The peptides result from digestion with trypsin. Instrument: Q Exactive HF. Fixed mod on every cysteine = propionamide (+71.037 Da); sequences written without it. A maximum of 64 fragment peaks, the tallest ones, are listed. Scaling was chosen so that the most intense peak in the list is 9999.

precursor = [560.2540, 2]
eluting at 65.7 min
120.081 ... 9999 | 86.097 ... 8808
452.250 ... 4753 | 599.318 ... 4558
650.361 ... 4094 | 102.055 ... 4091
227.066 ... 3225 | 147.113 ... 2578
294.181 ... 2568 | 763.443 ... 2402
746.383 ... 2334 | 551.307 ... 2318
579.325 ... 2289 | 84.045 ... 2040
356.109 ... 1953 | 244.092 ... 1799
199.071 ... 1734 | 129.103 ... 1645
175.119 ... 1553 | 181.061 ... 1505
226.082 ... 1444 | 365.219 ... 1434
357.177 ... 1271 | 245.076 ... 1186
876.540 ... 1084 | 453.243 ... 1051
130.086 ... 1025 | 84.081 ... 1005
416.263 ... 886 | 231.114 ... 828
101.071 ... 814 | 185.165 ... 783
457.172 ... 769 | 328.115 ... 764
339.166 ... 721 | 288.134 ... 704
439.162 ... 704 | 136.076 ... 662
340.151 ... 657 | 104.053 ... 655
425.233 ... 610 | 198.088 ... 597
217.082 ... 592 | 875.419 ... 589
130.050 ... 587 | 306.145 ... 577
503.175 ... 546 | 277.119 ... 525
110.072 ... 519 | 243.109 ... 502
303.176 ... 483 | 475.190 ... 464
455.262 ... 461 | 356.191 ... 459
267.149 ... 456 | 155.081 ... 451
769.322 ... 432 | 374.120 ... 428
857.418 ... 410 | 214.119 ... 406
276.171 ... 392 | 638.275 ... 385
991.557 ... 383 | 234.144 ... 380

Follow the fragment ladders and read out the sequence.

The precursor ion at m/z 560.2540 carries charge 2+, so its neutral mass is 1118.493 Da.

y series from the C-terminal end, starting value H2O + H+ (19.018):
y1 147.113: +128.095 = K
y2 294.181: +147.068 = F
y3 365.219: +71.038 = A
y4 452.250: +87.031 = S
y5 599.318: +147.068 = F
y6 746.383: +147.065 = F
y7 875.419: +129.036 = E
Delta (MH+ - last y): 244.08 = possibly D + E, or M(+15.99) + P (order not shown)

b series, N-terminal end first, starting from the mass of a proton (1.007):
b2 245.076: +244.069 = possibly D + E, or M(+15.99) + P (order not shown)
b3 374.120: +129.044 = E

Result: [gap 244.069]EFFSAFK, incomplete where a mass is shown.

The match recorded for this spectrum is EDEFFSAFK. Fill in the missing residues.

244.069 = ED (calculated 244.070)
Total: 1118.492 Da calculated, 1118.493 Da from the precursor.

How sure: 99%
Peaks accounted for: {"84.045": "immonium E-H2O", "84.081": "immonium K-NH3", "102.055": "a1", "120.081": "immonium F", "129.103": "y1-H2O", "130.086": "y1-NH3", "147.113": "y1", "217.082": "a2", "227.066": "b2-H2O", "245.076": "b2", "276.171": "y2-H2O", "277.119": "int EF", "288.134": "int FSA-H2O", "294.181": "y2", "306.145": "int FSA", "356.109": "b3-H2O", "365.219": "y3", "374.120": "b3", "452.250": "y4", "503.175": "b4-H2O", "599.318": "y5", "746.383": "y6", "857.418": "y7-H2O", "875.419": "y7"}
Probable co-eluting peptide: QDLLAYLQR [z=2] - y1 175.119, b2 244.092, y2 303.176, b3 357.177, y3 416.263, y4 579.325, y5 650.361, y6 763.443, y8 991.557